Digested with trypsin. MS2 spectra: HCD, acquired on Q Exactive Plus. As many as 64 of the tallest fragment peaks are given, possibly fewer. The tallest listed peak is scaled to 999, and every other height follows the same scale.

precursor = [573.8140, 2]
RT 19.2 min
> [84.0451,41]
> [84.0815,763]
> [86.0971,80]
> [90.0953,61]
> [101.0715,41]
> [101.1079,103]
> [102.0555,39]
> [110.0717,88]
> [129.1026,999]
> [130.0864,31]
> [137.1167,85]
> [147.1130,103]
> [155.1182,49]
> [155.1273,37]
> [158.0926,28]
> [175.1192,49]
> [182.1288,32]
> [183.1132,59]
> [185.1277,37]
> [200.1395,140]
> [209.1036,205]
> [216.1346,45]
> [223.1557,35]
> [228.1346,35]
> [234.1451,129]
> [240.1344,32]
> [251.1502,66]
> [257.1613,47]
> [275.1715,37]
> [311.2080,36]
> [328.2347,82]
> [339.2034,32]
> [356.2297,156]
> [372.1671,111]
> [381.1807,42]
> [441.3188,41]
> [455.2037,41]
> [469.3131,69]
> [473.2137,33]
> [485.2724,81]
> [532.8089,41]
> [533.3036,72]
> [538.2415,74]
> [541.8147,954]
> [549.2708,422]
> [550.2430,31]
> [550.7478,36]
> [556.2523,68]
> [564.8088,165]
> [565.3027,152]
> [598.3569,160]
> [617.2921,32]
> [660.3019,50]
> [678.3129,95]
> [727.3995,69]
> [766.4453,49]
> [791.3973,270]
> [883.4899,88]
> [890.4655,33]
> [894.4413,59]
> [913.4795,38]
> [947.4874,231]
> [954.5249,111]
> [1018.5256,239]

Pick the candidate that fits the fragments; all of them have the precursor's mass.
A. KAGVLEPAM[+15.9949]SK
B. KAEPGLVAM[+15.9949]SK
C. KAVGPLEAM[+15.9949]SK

Answer: A, KAGVLEPAM[+15.9949]SK. The number of matched b and y ions is 16 for A, 8 for B and 10 for C.

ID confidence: near certain
Ion assignments: [(147.1130, "y1"), (234.1451, "y2"), (381.1807, "y3"), (549.2708, "y5"), (678.3129, "y6"), (791.3973, "y7"), (890.4655, "y8"), (947.4874, "y9"), (1018.5256, "y10"), (200.1395, "b2"), (257.1613, "b3"), (356.2297, "b4"), (469.3131, "b5"), (598.3569, "b6"), (766.4453, "b8"), (913.4795, "b9"), (129.1026, "y1-H2O"), (130.0864, "y1-NH3"), (216.1346, "y2-H2O"), (485.2724, "y5-CH4SO"), (660.3019, "y6-H2O"), (727.3995, "y7-CH4SO"), (883.4899, "y9-CH4SO"), (954.5249, "y10-CH4SO"), (182.1288, "b2-H2O"), (183.1132, "b2-NH3"), (240.1344, "b3-NH3"), (339.2034, "b4-NH3"), (101.1079, "a1"), (328.2347, "a4"), (441.3188, "a5"), (541.8147, "precursor-CH4SO^2"), (564.8088, "precursor-H2O^2"), (565.3027, "precursor-NH3^2"), (228.1346, "internal AGV"), (84.0451, "E-H2O immonium"), (84.0815, "K-NH3 immonium"), (86.0971, "L/I immonium"), (102.0555, "E immonium")]